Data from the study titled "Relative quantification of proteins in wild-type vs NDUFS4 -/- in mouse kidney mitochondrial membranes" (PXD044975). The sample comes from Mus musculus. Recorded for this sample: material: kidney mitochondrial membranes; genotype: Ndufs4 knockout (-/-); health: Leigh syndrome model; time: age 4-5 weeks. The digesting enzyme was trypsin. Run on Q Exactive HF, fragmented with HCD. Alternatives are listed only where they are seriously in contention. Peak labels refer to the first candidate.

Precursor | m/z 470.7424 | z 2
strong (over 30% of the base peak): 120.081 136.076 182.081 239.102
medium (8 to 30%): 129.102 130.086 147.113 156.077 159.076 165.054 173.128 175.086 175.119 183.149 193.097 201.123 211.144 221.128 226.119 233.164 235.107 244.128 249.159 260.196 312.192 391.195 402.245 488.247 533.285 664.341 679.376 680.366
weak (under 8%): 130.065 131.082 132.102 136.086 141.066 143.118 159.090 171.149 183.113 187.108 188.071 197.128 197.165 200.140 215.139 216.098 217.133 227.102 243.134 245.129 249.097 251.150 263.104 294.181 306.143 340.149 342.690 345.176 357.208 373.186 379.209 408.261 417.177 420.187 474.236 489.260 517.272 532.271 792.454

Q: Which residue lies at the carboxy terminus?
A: Y, that is, tyrosine.

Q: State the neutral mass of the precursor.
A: A neutral mass of 939.470 Da follows from (m/z − 1.00728) × 2.

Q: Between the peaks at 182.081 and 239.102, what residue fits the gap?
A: The separation is 57.021, consistent with glycine (G) at residue mass 57.021.

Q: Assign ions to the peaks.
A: Imm-F (120.081) | internal TG-CO (131.082) | Imm-Y (136.076) | internal TG-H2O (141.066) | internal TG (159.076) | y1 (182.081) | internal PL-CO (183.149) | internal LT-H2O (197.128) | internal PL (211.144) | internal LT (215.139) | internal FP-CO (217.133) | b2-H2O (226.119) | b2-NH3 (227.102) | internal DF-CO (235.107) | y2 (239.102) | b2 (244.128) | internal FP (245.129) | internal DF (263.104) | internal PLT-H2O (294.181) | internal PLT (312.192) | y3 (340.149) | b6-H2O²⁺ (342.690) | b3-H2O (373.186) | b3 (391.195) | b4 (488.247) | y5-H2O (532.271)

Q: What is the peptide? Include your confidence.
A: KDFPLTGY - near certain, 99%

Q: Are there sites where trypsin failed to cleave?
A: Count: 1. Location: after K1.